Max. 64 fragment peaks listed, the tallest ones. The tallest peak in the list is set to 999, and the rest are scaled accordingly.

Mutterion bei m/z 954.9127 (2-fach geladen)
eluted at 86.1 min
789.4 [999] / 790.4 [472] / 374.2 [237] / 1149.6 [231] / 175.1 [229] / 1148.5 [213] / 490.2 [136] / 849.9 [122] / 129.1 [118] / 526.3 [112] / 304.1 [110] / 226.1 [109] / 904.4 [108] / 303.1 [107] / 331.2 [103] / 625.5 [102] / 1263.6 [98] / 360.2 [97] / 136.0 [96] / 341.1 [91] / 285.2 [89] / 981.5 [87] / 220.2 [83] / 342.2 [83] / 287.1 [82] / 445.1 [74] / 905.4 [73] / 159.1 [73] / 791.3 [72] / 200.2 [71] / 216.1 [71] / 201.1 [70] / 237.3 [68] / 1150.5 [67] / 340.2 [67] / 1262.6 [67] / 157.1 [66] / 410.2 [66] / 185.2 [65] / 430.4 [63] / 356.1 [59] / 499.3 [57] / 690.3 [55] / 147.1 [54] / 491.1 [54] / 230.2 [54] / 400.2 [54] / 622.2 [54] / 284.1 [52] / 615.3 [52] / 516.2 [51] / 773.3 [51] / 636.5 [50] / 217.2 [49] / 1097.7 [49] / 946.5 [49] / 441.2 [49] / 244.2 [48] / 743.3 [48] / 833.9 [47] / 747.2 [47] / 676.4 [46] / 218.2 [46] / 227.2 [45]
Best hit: SSQAASDNPFDPAMWER (confidence 0.99)
Mods: none
Molecular formula: C81H117N23O29S
Share of listed intensity explained: 52%
Cleavages seen: 10 of 16
Protein match: 1,4-dihydroxy-2-naphthoyl-CoA synthase (menB, A0QRD3)
Location: 2-18
Taxon: Mycolicibacterium smegmatis
Precursor neutral mass: 1907.811 Da
Stretches of unproven order: S1-Q3, S6-D7, P12-M14, E16-R17
Peak annotations:
  304.1 y2
  490.2 y3
  789.4 y6
  904.4 y7
  526.3 y8++
  1148.5 y9
  1262.6 y10
  303.1 b3
  374.2 b4
  445.1 b5
  287.1 y2-NH3
  285.2 b3-H2O
  356.1 b4-H2O
  743.3 b8-H2O
  147.1 a2
  175.1 b2 or y1
  159.1 Imm-W
  491.1 y3 iso1
  790.4 y6 iso1
  905.4 y7 iso1

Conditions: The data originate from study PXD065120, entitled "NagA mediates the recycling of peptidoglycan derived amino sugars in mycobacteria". Sample species: Mycolicibacterium smegmatis. Sample conditions: material: whole cells; medium: Middlebrook 7H9; time: mid-exponential phase (OD600 0.8); genotype: wild type. enzyme=trypsin. The mass spectrometer used for acquisition was Orbitrap Fusion. Fragment masses are of low resolution, good to about 0.5 m/z.